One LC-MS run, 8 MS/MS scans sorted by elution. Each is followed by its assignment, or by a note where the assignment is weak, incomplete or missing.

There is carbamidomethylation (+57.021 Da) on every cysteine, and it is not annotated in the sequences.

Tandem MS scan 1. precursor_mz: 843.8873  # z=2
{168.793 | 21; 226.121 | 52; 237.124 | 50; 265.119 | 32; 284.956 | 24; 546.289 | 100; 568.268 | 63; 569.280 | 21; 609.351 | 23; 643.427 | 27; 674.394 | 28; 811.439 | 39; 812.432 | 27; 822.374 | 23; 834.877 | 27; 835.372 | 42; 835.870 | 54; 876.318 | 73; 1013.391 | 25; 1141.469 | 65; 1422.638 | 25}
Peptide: TYTCNVDHKPSNTK with a sodium ion in place of a proton (+21.982 Da) (unlocalised) (prob. 40%)
Fragment assignments:
  546.289 y(5)+
  876.318 b(7)+
  1141.469 b(9)+
  835.870 parent-NH3++ 13C
  237.124 a(2)+
  835.372 parent-NH3++
  811.439 y(7)+
  265.119 b(2)+
  674.394 y(6)+
  834.877 parent-H2O++
  1422.638 y(12)+
  1013.391 b(8)+

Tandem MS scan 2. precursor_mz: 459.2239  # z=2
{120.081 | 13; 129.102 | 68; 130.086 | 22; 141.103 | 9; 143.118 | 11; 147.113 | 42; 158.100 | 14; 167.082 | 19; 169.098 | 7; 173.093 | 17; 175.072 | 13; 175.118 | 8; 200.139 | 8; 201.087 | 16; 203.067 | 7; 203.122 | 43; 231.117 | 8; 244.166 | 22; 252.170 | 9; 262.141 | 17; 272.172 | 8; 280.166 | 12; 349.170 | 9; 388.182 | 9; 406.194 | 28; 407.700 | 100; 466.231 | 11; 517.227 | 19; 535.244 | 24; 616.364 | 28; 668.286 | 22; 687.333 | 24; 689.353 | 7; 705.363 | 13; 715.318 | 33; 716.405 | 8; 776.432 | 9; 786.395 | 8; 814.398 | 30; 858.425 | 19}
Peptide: MVGLE(-18.01)GSDK (prob. 75%)
Fragment assignments:
  129.102 y(1)-H2O+
  203.122 a(2)+
  147.113 y(1)+
  406.194 y(4)+
  687.333 y(7)+
  130.086 y(1)-NH3+
  517.227 y(5)+
  262.141 y(2)+
  349.170 y(3)+
  388.182 y(4)-H2O+
  786.395 y(8)+
  231.117 b(2)+

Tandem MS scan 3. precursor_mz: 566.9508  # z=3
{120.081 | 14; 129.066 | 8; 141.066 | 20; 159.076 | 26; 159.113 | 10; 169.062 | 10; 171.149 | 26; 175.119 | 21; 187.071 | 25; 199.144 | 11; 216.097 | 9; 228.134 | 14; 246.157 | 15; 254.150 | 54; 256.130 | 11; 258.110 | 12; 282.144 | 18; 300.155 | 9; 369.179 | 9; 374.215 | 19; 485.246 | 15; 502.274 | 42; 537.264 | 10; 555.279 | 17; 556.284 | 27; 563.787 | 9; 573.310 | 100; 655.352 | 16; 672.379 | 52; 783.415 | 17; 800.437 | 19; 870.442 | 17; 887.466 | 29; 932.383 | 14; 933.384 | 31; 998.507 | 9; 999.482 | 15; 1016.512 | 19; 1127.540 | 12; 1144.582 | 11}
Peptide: DALS(-18.01)SVQESQVAQQAR (prob. 45%); DALSS(-18.01)VQESQVAQQAR (prob. 40%)
The fragments leave the site open.
From protein: Apolipoprotein C-III (APOC3, P02656); Protein's organism: Homo sapiens
Fragment assignments for the leading candidate:
  573.310 y(5)+
  254.150 internal-ALS(-18.01)
  672.379 y(6)+
  502.274 y(4)+
  887.466 y(8)+
  556.284 y(5)-NH3+
  159.076 a(2)+
  187.071 b(2)+
  175.119 y(1)+
  1016.512 y(9)+
  374.215 y(3)+
  800.437 y(7)+
  282.144 b(3)-H2O+
  870.442 y(8)-NH3+
  555.279 b(6)+
  783.415 y(7)-NH3+
  655.352 y(6)-NH3+
  485.246 y(4)-NH3+
  999.482 y(9)-NH3+
  246.157 y(2)+
  228.134 internal-VQ
  1127.540 y(10)-NH3+
  258.110 internal-QE
  1144.582 y(10)+
  256.130 internal-S(-18.01)SV
  169.062 b(2)-H2O+
  537.264 b(6)-H2O+
  998.507 y(9)-H2O+
  369.179 b(4)+
  563.787 y(10)-H2O++
  300.155 b(3)+
  216.097 internal-SQ

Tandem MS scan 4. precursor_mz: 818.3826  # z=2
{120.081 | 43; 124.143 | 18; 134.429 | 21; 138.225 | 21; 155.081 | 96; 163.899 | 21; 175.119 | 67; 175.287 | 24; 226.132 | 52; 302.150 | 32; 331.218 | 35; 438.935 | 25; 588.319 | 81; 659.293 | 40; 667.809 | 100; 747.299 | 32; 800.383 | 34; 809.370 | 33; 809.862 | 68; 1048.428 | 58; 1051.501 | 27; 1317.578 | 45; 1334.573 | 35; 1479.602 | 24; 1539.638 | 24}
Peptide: PGFPGEYANDQERR (prob. 90%)
Molecular formula: C70H102N22O24; Explained intensity: 69%; Bonds covered: 6 of 13; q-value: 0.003; From protein: Mannan-binding lectin serine protease 2 (MASP2, O00187); Protein's organism: Homo sapiens
Fragment assignments:
  667.809 y(11)++
  155.081 b(2)+
  588.319 y(4)+
  809.862 parent-NH3++
  175.119 y(1)+
  1048.428 b(10)+
  1317.578 y(11)-NH3+
  120.081 imm(F)
  659.293 y(11)-NH3++
  331.218 y(2)+
  809.370 parent-H2O++
  302.150 b(3)+
  1051.501 y(8)+

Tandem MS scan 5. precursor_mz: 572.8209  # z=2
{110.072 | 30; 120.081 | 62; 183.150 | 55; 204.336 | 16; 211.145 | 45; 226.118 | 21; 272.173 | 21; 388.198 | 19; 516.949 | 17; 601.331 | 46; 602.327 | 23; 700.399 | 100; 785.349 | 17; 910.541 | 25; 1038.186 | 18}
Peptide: FSPIVTVEPR (prob. 90%)
Molecular formula: C53H85N13O15; Explained intensity: 69%; Bonds covered: 4 of 9; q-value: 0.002
Fragment assignments:
  700.399 y(6)+
  120.081 imm(F)
  183.150 internal-PI-CO
  601.331 y(5)+
  211.145 internal-PI
  910.541 y(8)+
  272.173 y(2)+

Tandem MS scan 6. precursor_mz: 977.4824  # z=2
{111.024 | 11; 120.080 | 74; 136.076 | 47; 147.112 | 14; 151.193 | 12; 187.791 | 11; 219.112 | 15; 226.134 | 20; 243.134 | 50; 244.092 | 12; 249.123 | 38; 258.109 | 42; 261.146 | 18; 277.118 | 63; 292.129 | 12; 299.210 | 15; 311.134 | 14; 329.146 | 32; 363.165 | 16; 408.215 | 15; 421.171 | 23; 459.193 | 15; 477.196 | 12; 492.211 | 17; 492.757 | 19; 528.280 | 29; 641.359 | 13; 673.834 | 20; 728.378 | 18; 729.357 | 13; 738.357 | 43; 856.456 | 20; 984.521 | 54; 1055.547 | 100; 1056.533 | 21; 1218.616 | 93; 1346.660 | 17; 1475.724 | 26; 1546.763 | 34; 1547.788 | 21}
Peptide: KGIVDQSQQAYQEAFEI (prob. 99%)
Molecular formula: C86H132N22O30; Explained intensity: 88%; Bonds covered: 10 of 16; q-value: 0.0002; From protein: 14-3-3 protein zeta/delta (YWHAZ, P63104); Protein's organism: Homo sapiens
Fragment assignments:
  1055.547 b(10)+
  1218.616 b(11)+
  120.080 imm(F)
  277.118 internal-FE
  984.521 b(9)+
  243.134 y(2)-H2O+
  136.076 imm(Y)
  738.357 b(13)++
  258.109 internal-QE
  249.123 internal-FE-CO
  1546.763 b(14)+
  329.146 internal-QEA
  528.280 b(10)++
  1475.724 b(13)+
  421.171 internal-YQE
  673.834 b(12)++
  856.456 b(8)+
  492.757 b(9)++
  261.146 y(2)+
  492.211 internal-AYQE
  1346.660 b(12)+
  363.165 internal-QAY
  299.210 b(3)+
  408.215 y(3)+
  219.112 internal-AF
  311.134 internal-QEA-H2O
  641.359 b(6)+
  729.357 b(13)-H2O++
  477.196 internal-EAFE
  292.129 internal-YQ
  244.092 internal-DQ

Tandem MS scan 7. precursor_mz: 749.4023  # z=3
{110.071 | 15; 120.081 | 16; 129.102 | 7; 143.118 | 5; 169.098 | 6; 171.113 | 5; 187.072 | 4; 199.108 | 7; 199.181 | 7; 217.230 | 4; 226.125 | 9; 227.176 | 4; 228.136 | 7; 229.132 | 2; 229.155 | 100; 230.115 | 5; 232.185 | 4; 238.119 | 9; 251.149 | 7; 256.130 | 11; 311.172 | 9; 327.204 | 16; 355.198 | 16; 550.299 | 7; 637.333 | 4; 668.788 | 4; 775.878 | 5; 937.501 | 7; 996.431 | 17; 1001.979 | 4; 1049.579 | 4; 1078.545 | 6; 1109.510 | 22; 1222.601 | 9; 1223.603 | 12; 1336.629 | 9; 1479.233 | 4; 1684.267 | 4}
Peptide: HLEGISDEDIINITLPTGVPI (prob. 90%)
Molecular formula: C100H164N24O34; Explained intensity: 72%; Bonds covered: 9 of 20; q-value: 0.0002; From protein: Bisphosphoglycerate mutase (BPGM, P07738); Protein's organism: Homo sapiens
Fragment assignments:
  229.155 y(2)+
  1109.510 b(10)+
  996.431 b(9)+
  355.198 internal-PTGV
  110.071 imm(H)
  1223.603 b(11)+ 13C
  256.130 internal-PTG
  1222.601 b(11)+
  1336.629 b(12)+
  238.119 internal-PTG-H2O
  199.108 internal-PT
  550.299 b(5)+
  199.181 internal-II-CO
  228.136 internal-IN
  251.149 b(2)+
  143.118 internal-GI-CO
  775.878 b(14)++
  171.113 internal-GI
  637.333 b(6)+
  227.176 internal-II
  187.072 internal-EG

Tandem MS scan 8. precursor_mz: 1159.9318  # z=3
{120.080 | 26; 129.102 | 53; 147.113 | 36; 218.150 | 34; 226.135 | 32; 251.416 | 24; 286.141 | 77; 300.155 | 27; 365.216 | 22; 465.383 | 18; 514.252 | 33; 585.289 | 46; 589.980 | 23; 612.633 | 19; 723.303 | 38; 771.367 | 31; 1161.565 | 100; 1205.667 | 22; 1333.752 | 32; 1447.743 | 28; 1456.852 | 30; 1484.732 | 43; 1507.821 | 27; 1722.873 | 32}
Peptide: ADVVEAWIADKETSLKTNGN(+0.98)GADLGDFLTLLAK via the M+1 peak (prob. 50%); ADVVEAWIADKETSLKTN(+0.98)GNGADLGDFLTLLAK via the M+1 peak (prob. 35%)
From protein: Spectrin alpha chain, erythrocytic 1 (SPTA1, P02549); Protein's organism: Homo sapiens
Fragment assignments for the leading candidate:
  286.141 b(3)+
  129.102 y(1)-H2O+
  585.289 b(6)+
  147.113 y(1)+
  218.150 y(2)+
  514.252 b(5)+
  1333.752 y(13)+
  771.367 b(7)+
  300.155 internal-VEA
  120.080 imm(F)
  1205.667 y(11)+

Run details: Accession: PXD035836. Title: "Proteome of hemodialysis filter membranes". Sample origin: Homo sapiens. Recorded for this sample: material: hemodialysis membrane eluate; clinical group: end stage renal disease; treatment: hemodialysis; extract: chaotropic buffer elution; time: day 9; method: Orbitrap Exploris 480 with FAIMS. Cleavage enzyme: trypsin. The spectra were recorded with HCD fragmentation.